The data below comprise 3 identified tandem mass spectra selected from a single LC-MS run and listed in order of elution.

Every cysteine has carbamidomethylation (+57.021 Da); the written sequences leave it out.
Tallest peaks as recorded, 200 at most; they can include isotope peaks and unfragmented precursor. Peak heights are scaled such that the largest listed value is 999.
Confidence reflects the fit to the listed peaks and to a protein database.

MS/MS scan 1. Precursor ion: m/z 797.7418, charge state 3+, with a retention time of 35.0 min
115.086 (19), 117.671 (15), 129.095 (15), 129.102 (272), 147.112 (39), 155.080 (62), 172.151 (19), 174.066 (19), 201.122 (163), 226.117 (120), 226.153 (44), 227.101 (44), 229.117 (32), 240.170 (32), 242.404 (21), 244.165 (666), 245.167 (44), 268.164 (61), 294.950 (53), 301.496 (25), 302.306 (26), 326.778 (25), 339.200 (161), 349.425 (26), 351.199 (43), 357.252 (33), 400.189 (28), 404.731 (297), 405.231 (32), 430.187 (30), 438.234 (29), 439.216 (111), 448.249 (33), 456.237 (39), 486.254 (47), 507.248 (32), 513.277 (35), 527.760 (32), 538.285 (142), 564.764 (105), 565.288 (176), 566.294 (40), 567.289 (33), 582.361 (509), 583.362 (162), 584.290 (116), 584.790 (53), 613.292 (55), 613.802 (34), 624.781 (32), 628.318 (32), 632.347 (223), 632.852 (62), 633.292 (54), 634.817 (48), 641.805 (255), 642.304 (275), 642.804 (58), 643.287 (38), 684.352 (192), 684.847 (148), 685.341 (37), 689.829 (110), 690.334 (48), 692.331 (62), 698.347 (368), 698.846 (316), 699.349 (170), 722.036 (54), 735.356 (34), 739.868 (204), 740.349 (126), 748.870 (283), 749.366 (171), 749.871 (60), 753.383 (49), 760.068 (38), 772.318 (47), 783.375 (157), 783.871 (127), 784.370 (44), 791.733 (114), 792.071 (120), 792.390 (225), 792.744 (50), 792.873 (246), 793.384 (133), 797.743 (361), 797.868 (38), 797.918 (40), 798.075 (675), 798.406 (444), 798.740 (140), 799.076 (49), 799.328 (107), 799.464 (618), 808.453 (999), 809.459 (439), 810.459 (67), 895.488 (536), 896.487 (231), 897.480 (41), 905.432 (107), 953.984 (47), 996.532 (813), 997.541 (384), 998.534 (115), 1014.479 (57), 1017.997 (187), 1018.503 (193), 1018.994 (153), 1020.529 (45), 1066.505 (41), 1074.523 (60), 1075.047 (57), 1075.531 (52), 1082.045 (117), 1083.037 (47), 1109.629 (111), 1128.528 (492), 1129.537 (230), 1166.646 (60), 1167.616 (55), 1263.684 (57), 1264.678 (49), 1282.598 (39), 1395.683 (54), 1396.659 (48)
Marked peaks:
m/z 129.10: y1-H2O
m/z 147.11: y1
m/z 155.08: int. PG
m/z 201.12: a2
m/z 226.12: int. PQ
m/z 226.15: y2-H2O
m/z 227.10: int. PE
m/z 229.12: b2
m/z 244.17: y2
m/z 245.17: y2 M+1
m/z 268.16: int. PGL
m/z 339.20: b3-H2O
m/z 357.25: y3
m/z 404.73: y7²⁺
m/z 405.23: y7²⁺ M+1
m/z 448.25: y8²⁺
m/z 486.25: b4
m/z 564.76: b9²⁺
m/z 582.36: y5
m/z 583.36: y5 M+1
m/z 613.29: b10²⁺
m/z 632.35: y12²⁺
m/z 632.85: y12²⁺ M+1
m/z 633.29: b11-NH3²⁺
m/z 641.81: b11²⁺
m/z 642.30: b11²⁺ M+1
m/z 642.80: b11²⁺ M+2
m/z 689.83: b12-NH3²⁺
m/z 690.33: b12-NH3²⁺ M+1
m/z 698.35: b12²⁺
m/z 698.85: b12²⁺ M+1
m/z 699.35: b12²⁺ M+2
m/z 739.87: b13-H2O²⁺
m/z 740.35: b13-NH3²⁺
m/z 748.87: b13²⁺
m/z 749.37: b13²⁺ M+1
m/z 749.87: b13²⁺ M+2
m/z 783.38: b14-H2O²⁺
m/z 783.87: b14-H2O²⁺ M+1
m/z 784.37: b14-H2O²⁺ M+2
m/z 791.73: precursor-H2O³⁺
m/z 792.07: precursor-H2O³⁺ M+1
m/z 792.39: b14²⁺
m/z 797.74: precursor³⁺
m/z 798.08: precursor³⁺ M+1
m/z 798.41: precursor³⁺ M+2
m/z 798.74: precursor³⁺ M+3
m/z 808.45: y7
m/z 809.46: y7 M+1
m/z 810.46: y7 M+2
m/z 895.49: y8
m/z 896.49: y8 M+1
m/z 905.43: b16²⁺
m/z 996.53: y9
m/z 997.54: y9 M+1
m/z 1014.48: b8
m/z 1018.00: b18²⁺
m/z 1018.50: b18²⁺ M+1
m/z 1074.52: b19²⁺
m/z 1082.05: y19²⁺
m/z 1109.63: y10
m/z 1128.53: b9
m/z 1129.54: b9 M+1
m/z 1166.65: y11
m/z 1263.68: y12
m/z 1264.68: y12 M+1
m/z 1282.60: b11
m/z 1395.68: b12
Candidate: DLKENREENPGLTSPEPQLPK (confidence 0.99)
Mods: none
Formula: C102H167N29O37
Protein's organism: Homo sapiens
Measured neutral mass: 2390.204 Da

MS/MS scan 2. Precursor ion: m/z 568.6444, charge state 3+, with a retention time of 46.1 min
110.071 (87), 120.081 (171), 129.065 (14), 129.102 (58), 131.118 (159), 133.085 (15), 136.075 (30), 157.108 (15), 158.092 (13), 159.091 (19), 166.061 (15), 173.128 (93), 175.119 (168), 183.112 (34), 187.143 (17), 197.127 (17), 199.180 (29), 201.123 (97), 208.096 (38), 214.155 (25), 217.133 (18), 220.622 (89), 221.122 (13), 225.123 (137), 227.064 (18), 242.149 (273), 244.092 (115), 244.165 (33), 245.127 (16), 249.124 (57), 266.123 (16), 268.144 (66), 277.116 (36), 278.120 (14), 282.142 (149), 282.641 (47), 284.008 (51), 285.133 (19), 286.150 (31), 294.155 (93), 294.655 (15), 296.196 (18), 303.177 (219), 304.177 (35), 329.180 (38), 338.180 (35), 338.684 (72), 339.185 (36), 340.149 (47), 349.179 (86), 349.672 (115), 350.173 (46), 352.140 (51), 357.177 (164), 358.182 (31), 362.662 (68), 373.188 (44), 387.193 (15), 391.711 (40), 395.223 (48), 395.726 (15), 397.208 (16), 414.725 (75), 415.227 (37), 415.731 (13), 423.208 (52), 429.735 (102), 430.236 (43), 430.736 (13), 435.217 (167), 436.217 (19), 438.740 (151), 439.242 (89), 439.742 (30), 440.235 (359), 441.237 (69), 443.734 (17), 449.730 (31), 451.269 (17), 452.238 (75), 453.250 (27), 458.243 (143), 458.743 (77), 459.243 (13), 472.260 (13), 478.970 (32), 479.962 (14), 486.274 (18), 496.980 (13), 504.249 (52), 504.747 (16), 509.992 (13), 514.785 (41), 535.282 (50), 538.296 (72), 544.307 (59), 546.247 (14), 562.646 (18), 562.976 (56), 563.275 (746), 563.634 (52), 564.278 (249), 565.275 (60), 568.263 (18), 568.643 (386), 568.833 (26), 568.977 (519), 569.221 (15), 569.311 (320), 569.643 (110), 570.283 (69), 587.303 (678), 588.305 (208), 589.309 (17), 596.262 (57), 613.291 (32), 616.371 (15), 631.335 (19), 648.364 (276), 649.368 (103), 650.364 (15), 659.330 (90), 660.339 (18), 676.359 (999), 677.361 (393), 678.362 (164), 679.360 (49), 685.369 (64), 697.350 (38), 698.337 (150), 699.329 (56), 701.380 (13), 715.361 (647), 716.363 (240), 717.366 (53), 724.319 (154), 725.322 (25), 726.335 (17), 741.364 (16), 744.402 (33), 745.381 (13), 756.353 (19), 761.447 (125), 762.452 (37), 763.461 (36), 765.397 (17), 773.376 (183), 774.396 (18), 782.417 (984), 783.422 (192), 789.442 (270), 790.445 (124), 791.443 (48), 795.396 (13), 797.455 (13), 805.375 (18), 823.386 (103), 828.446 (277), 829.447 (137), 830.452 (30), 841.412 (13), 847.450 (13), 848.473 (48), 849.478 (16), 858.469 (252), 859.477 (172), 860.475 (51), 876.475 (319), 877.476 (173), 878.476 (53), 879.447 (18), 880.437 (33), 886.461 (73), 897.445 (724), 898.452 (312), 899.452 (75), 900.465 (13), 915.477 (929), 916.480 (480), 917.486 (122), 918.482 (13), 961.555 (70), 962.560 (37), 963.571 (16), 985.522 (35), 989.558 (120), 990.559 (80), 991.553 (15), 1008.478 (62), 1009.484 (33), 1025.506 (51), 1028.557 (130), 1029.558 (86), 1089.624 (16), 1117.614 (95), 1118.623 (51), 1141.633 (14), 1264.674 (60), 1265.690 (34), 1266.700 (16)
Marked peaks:
m/z 110.07: imm(H)
m/z 120.08: imm(F)
m/z 157.11: y1-H2O
m/z 158.09: y1-NH3
m/z 173.13: int. IS-CO
m/z 175.12: y1
m/z 183.11: int. IS-H2O
m/z 201.12: int. IS
m/z 214.16: int. QL-CO
m/z 220.62: y3²⁺
m/z 221.12: y3²⁺ M+1
m/z 242.15: int. QL
m/z 266.12: int. HQ
m/z 282.14: b4²⁺
m/z 282.64: b4²⁺ M+1
m/z 285.13: int. FH
m/z 286.15: y2-NH3
m/z 294.16: y4²⁺
m/z 294.66: y4²⁺ M+1
m/z 303.18: y2
m/z 304.18: y2 M+1
m/z 329.18: int. SLQ
m/z 338.68: b5²⁺
m/z 339.19: b5²⁺ M+1
m/z 349.67: y5-NH3²⁺
m/z 350.17: y5-NH3²⁺ M+1
m/z 373.19: int. MQL
m/z 395.22: b6²⁺
m/z 395.73: b6²⁺ M+1
m/z 414.73: y6²⁺
m/z 415.23: y6²⁺ M+1
m/z 415.73: y6²⁺ M+2
m/z 423.21: y3-NH3
m/z 429.74: b7-H2O²⁺
m/z 430.24: b7-H2O²⁺ M+1
m/z 430.74: b7-H2O²⁺ M+2
m/z 435.22: b3
m/z 436.22: b3 M+1
m/z 438.74: b7²⁺
m/z 439.24: b7²⁺ M+1
m/z 439.74: b7²⁺ M+2
m/z 440.24: y3
m/z 441.24: y3 M+1
m/z 449.73: y7-NH3²⁺
m/z 458.24: y7²⁺
m/z 458.74: y7²⁺ M+1
m/z 459.24: y7²⁺ M+2
m/z 486.27: b8-H2O²⁺
m/z 514.79: y8²⁺
m/z 535.28: a4
m/z 546.25: b4-NH3
m/z 563.28: b4
m/z 564.28: b4 M+1
m/z 568.64: precursor³⁺
m/z 568.98: precursor³⁺ M+1
m/z 569.31: precursor³⁺ M+2
m/z 569.64: precursor³⁺ M+3
m/z 587.30: y4
m/z 588.31: y4 M+1
m/z 589.31: y4 M+2
m/z 648.36: a5
m/z 649.37: a5 M+1
m/z 659.33: b5-NH3
m/z 660.34: b5-NH3 M+1
m/z 676.36: b5
m/z 677.36: b5 M+1
m/z 678.36: b5 M+2
m/z 679.36: b5 M+3
m/z 698.34: y5-NH3
m/z 701.38: b11²⁺
m/z 715.36: y5
m/z 716.36: y5 M+1
m/z 717.37: y5 M+2
m/z 761.45: a6
m/z 762.45: a6 M+1
m/z 763.46: a6 M+2
m/z 765.40: b12²⁺
m/z 789.44: b6
m/z 790.45: b6 M+1
m/z 791.44: b6 M+2
m/z 828.45: y6
m/z 829.45: y6 M+1
m/z 830.45: y6 M+2
m/z 848.47: a7
m/z 849.48: a7 M+1
m/z 858.47: b7-H2O
m/z 859.48: b7-H2O M+1
m/z 860.48: b7-H2O M+2
m/z 876.48: b7
m/z 877.48: b7 M+1
m/z 878.48: b7 M+2
m/z 915.48: y7
m/z 916.48: y7 M+1
m/z 917.49: y7 M+2
m/z 918.48: y7 M+3
m/z 989.56: b8
m/z 990.56: b8 M+1
m/z 1028.56: y8
m/z 1029.56: y8 M+1
m/z 1089.62: a9
m/z 1117.61: b9
m/z 1118.62: b9 M+1
m/z 1264.67: b10
Candidate: RFMQLISLQFHQR (confidence 0.99)
Mods: none
Formula: C77H122N24O18S
Protein's organism: Homo sapiens
Measured neutral mass: 1702.911 Da

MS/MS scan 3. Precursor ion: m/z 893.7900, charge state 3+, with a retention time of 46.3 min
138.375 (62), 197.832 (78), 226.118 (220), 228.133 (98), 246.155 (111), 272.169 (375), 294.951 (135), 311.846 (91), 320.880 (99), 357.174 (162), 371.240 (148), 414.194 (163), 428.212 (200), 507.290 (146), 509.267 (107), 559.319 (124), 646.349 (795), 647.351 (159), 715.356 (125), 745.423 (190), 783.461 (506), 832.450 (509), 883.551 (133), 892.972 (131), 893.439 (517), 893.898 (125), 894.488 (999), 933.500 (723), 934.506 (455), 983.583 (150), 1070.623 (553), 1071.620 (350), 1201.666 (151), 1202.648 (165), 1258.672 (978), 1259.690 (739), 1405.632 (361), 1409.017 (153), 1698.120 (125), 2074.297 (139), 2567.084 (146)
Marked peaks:
m/z 226.12: b3
m/z 228.13: int. VQ
m/z 272.17: y2
m/z 357.17: int. EVQ
m/z 371.24: y3
m/z 507.29: b6
m/z 559.32: y5
m/z 646.35: y6
m/z 647.35: y6 M+1
m/z 745.42: y7
m/z 832.45: y8
m/z 933.50: y9
m/z 934.51: y9 M+1
m/z 1405.63: b14
Candidate: GAPLPAPALEEDDEVQITSVSTSVPR selected as M+1 (confidence 0.90)
Mods: none
Formula: C115H188N30O43
Protein's organism: Homo sapiens
Measured neutral mass: 2678.348 Da (M+1 peak)

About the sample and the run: Taxon: Homo sapiens. The peptides come from proteins digested with trypsin. Fragmentation mode: HCD.